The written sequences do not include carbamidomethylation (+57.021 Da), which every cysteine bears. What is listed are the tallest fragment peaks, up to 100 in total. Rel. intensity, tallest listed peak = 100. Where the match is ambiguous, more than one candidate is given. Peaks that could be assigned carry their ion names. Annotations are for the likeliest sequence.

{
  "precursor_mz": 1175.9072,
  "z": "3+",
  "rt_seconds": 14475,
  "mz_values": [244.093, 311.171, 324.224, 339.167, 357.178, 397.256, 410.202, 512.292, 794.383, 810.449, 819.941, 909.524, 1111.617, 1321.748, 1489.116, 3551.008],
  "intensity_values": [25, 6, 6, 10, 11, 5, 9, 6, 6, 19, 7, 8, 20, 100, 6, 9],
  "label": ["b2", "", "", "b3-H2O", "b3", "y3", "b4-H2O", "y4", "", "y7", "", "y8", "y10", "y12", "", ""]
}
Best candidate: ENLASDMYLISQMDSDQYVPITTVANLDHIK picked at isotope +1
Match confidence: 0.90
Mods: none
Calculated mass: 3523.6851 Da
Cleavages seen: 8 of 30
From protein: La-related protein 4B (LARP4B, Q92615)
Location: 171-201
Observed mass: 3524.700 Da (M+1 peak)
Order not shown by the fragments: E1-N2, A4-V19, P20-I21, A25-L27, H29-K31

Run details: Organism of origin: Homo sapiens. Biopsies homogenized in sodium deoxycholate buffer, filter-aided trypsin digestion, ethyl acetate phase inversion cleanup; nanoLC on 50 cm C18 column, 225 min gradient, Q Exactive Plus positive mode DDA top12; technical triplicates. Digested with trypsin. Fragment ions were generated by HCD.